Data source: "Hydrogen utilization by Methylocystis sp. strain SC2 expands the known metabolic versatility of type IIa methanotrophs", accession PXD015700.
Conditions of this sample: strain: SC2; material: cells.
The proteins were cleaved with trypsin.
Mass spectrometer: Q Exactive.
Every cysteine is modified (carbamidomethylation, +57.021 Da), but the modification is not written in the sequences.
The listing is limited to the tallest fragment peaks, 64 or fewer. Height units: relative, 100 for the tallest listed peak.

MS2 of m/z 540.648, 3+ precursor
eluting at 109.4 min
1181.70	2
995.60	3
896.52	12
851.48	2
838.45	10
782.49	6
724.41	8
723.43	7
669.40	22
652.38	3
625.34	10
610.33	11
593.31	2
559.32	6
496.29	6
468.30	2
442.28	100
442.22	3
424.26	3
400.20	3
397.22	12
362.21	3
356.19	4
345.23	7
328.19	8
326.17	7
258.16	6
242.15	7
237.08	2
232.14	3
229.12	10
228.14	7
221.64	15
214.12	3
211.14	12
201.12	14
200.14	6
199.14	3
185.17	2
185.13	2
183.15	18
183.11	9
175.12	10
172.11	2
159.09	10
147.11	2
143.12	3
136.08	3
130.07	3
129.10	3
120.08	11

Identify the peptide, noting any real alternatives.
{"LDPIWVNLQVPLGR": "secure"}

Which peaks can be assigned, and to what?
442.28 (y4); 669.40 (y6); 183.15 (internal-PI-CO); 221.64 (y4++); 201.12 (a2); 211.14 (internal-PI); 397.22 (internal-PIW); 896.52 (y8); 610.33 (internal-PIWVN); 625.34 (b5); 159.09 (immonium W); 175.12 (y1); 838.45 (b7); 229.12 (b2); 724.41 (b6); 345.23 (y3); 228.14 (internal-NL); 326.17 (b3); 242.15 (internal-LQ); 723.43 (internal-PIWVNL); 496.29 (internal-PIWV); 200.14 (internal-NL-CO); 782.49 (y7); 356.19 (internal-NLQ); 232.14 (y2); 995.60 (y9); 400.20 (internal-WVN); 214.12 (internal-VN); 652.38 (y6-NH3)

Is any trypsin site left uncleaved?
None were missed.

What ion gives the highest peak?
The peak at m/z 442.28 belongs to y4, i.e. the last 4 residues (PLGR), charge 1+.

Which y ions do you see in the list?
y1, y2, y3, y4, y6, y7, y8 and y9.